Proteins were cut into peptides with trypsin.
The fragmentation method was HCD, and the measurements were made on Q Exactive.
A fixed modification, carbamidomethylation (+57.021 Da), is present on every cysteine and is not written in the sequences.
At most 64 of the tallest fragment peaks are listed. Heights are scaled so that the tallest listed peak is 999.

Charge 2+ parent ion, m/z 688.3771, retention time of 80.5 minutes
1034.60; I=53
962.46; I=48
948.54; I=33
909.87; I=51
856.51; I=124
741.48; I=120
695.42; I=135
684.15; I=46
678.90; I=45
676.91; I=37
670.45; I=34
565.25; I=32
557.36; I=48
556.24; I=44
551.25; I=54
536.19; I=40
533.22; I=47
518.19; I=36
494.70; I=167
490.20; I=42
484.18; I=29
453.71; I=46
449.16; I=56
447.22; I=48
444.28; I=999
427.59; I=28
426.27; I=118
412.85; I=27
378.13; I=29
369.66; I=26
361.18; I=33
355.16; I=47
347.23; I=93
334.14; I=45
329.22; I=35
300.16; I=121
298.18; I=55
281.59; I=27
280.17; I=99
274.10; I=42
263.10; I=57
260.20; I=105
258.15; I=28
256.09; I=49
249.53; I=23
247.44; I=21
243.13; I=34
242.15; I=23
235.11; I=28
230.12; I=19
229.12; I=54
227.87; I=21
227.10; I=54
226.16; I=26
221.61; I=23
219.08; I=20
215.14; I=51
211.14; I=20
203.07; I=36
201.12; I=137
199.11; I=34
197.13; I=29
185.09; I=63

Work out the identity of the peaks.
185.09 (PS internal), 201.12 (SL internal), 203.07 (SD internal), 211.14 (IP internal), 235.11 (DF-CO internal), 256.09 (ASD-H2O internal), 258.15 (b_3), 260.20 (y_2), 263.10 (DF internal), 274.10 (ASD internal), 280.17 (IPS-H2O internal), 298.18 (IPS internal), 300.16 (DAL internal), 329.22 (y_3-H2O), 334.14 (FDA internal), 347.23 (y_3), 355.16 (b_4-H2O), 378.13 (DFD internal), 426.27 (y_4-H2O), 444.28 (y_4), 447.22 (FDAL internal), 449.16 (DFDA internal), 557.36 (y_5), 670.45 (y_6), 741.48 (y_7), 856.51 (y_8)

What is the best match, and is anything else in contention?
VASDFDALIPSLK
Probability correct: 0.99

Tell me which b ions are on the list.
b3.

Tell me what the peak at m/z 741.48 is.
The ion y_7 gives the peak at m/z 741.48; it corresponds to the last 7 residues (ALIPSLK), charge 1+.